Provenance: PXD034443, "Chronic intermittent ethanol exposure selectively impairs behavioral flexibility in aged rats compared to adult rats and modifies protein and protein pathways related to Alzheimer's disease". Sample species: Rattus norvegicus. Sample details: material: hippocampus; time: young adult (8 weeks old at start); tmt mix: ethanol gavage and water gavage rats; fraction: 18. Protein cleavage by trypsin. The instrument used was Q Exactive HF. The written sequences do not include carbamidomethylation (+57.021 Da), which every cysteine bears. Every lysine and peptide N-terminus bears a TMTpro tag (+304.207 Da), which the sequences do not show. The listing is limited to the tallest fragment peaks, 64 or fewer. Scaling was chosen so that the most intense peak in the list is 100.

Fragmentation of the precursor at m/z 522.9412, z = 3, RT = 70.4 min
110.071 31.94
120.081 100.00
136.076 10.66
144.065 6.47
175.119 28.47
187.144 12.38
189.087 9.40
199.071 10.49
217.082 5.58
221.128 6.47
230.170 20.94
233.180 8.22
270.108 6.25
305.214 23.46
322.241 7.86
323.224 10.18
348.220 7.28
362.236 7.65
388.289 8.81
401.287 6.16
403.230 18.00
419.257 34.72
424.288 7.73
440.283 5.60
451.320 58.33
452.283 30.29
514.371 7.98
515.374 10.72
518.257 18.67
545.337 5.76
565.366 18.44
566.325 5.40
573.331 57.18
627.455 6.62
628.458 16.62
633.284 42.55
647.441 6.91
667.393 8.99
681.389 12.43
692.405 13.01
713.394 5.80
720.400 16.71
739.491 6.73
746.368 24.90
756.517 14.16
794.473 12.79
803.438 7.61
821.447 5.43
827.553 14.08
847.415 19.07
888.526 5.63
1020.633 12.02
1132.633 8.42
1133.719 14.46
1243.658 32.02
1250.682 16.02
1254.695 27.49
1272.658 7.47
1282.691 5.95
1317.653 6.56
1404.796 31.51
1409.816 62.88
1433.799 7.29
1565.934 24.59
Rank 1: GGPGFTLDDLDR (firm, 99%)
PTMs: only the fixed ones
Molecular formula: C62[13C]7H108N16[15N]2O23
Calculated mass: 1565.8010 Da
Neutral mass: 1565.802 Da
Order not fixed by the main ion series: P3-G4, L10-D11
Fragment assignments: 175.12 = y1 +R, 403.23 = y3 +LD, 518.26 = y4 +D, 633.28 = y5 +D, 746.37 = y6 +L, 847.42 = y7 +T, 362.24 = b1 +G, 419.26 = b2 +G, 573.33 = b4 +PG, 720.40 = b5 +F, 821.45 = b6 +T, 803.44 = b6-H2O, 545.34 = a4, 692.41 = a5, 120.08 = F immonium, 305.21 = cleaved tag